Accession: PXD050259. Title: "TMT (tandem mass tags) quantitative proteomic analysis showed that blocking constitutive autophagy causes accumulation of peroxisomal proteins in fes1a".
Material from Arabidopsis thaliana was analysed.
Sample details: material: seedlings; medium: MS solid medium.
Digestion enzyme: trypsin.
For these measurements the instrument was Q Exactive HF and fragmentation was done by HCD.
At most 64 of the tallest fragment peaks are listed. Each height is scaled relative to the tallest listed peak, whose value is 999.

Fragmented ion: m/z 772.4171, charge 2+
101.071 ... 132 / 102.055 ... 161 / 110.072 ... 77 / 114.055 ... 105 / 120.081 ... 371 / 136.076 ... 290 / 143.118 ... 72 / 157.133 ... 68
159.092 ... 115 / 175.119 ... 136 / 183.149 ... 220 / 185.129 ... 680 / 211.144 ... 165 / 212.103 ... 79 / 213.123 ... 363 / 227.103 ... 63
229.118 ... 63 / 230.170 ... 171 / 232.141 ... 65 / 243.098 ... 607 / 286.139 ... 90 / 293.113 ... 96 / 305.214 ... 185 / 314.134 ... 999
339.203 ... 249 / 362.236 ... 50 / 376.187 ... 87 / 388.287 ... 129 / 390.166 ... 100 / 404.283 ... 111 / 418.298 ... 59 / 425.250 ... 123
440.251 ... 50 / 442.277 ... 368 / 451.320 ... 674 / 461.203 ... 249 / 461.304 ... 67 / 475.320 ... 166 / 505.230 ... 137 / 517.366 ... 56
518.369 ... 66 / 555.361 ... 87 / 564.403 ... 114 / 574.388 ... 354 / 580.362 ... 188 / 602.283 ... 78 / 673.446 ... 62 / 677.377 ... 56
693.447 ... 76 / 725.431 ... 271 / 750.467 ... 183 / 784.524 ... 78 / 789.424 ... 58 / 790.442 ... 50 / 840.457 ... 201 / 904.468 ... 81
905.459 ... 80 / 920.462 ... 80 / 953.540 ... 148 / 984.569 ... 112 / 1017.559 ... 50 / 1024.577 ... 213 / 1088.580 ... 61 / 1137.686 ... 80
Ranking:
#1 [Acetyl]-AEAFVSFGLEK[TMTpro], firm, 99%
Modified residues: acetylation on the N-terminus and a TMTpro tag on K11
Formula: C66[13C]7H111N13[15N]2O21
Theoretical neutral mass: 1542.8255 Da
Precursor error: -3.8 ppm
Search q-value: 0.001
Precursor neutral mass: 1542.820 Da
Peak identities: 451.320 is y(1), 580.362 is y(2), 693.447 is y(3), 750.467 is y(4), 984.569 is y(6), 114.055 is b(1), 243.098 is b(2), 314.134 is b(3), 461.203 is b(4), 286.139 is a(3), 102.055 is immonium E, 120.081 is immonium F, 305.214 is intact tag